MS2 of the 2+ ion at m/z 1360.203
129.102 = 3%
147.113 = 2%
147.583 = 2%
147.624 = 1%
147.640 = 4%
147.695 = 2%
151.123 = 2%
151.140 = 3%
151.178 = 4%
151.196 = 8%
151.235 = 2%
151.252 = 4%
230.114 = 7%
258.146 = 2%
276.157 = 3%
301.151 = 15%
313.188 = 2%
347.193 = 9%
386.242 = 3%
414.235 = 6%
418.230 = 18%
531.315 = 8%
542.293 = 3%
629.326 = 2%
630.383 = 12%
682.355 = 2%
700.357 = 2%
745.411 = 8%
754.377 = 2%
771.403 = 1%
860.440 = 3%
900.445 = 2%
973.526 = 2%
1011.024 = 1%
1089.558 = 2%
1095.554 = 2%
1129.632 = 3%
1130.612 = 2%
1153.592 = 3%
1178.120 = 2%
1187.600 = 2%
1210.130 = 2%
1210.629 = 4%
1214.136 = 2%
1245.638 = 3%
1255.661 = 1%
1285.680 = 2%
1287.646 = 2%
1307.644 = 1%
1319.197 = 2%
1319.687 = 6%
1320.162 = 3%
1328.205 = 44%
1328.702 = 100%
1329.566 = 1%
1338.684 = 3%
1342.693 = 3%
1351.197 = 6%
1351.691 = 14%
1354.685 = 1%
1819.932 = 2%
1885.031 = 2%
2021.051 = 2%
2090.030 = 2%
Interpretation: TQAIQSAAESTEM[+15.9949]LLRIDDVIAAEK (0.99)
Calculated mass: 2718.3746 Da
Backbone bonds with an ion: 18 of 24
Residues whose order the peaks leave open: T1-Q2, S10-L15
Peak identities:
- 129.102: y1-H2O
- 147.113: y1
- 230.114: b2
- 258.146: y2-H2O
- 276.157: y2
- 301.151: b3
- 313.188: int QAI
- 347.193: y3
- 386.242: a4
- 414.235: b4
- 418.230: y4
- 531.315: y5
- 542.293: b5
- 629.326: b6
- 630.383: y6
- 682.355: b7-H2O
- 700.357: b7
- 745.411: y7
- 754.377: b8-NH3
- 771.403: b8
- 860.440: y8
- 900.445: b9
- 973.526: y9
- 1089.558: y20++
- 1129.632: y10
- 1153.592: y21++
- 1178.120: y22-CH4SO++
- 1210.130: y22++
- 1210.629: y22++ M+1
- 1245.638: y23++
- 1328.205: parent-CH4SO++
- 1328.702: parent-CH4SO++ M+1
- 1351.197: parent-H2O++
- 1351.691: parent-NH3++
- 1819.932: y16
- 2090.030: b19

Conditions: The study covers Nitratidesulfovibrio vulgaris str. Hildenborough and Methanococcus maripaludis S2. Recorded for this sample: treatment: monoculture; material: whole cells; medium: CCMA medium, anaerobic, 37 °C; time: stationary phase. Cleavage enzyme: trypsin. Acquisition details: instrument Orbitrap Exploris 480, fragmentation HCD.